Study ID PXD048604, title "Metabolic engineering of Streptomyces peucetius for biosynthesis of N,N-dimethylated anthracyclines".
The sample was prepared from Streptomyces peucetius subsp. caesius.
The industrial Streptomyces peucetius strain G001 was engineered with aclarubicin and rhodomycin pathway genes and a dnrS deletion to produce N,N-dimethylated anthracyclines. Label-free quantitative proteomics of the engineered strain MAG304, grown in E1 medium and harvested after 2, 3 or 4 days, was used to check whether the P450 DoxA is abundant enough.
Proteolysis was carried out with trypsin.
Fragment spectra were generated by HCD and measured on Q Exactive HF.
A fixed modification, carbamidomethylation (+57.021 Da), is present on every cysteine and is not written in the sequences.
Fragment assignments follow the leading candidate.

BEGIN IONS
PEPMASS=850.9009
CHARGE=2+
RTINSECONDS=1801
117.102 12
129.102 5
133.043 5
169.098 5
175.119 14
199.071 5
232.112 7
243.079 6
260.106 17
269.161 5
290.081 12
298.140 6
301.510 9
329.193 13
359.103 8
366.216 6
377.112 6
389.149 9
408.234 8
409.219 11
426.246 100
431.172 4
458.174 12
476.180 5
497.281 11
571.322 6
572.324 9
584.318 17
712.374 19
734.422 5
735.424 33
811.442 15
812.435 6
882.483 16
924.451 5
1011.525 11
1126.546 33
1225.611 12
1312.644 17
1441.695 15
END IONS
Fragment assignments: 175.12 (y1), 329.19 (y3), 426.25 (y4), 497.28 (y5), 584.32 (y6), 712.37 (y7), 811.44 (y8), 882.48 (y9), 1011.53 (y10), 1126.55 (y11), 1225.61 (y12), 1312.64 (y13), 1441.70 (y14), 260.11 (b2), 389.15 (b3), 476.18 (b4), 408.23 (y4-H2O), 409.22 (y4-NH3), 458.17 (b4-H2O), 232.11 (a2), 169.10 (internal AP), 290.08 (internal CE), 359.10 (internal CES-H2O), 377.11 (internal CES), 133.04 (immonium C(cam))
Ranking:
1. VCESVDEAVQSAPPGR 99%
Modified residues: only the fixed ones | Monoisotopic mass: 1699.7835 Da | Precursor mass error: +2.2 ppm | Cleavages seen: 13 of 15 | From protein: Lipid II isoglutaminyl synthase (glutamine-hydrolyzing) subunit MurT (murT, A0ABY6I485) | Protein's organism: Streptomyces peucetius | Residues whose order the peaks leave open: V1-C2, P14-G15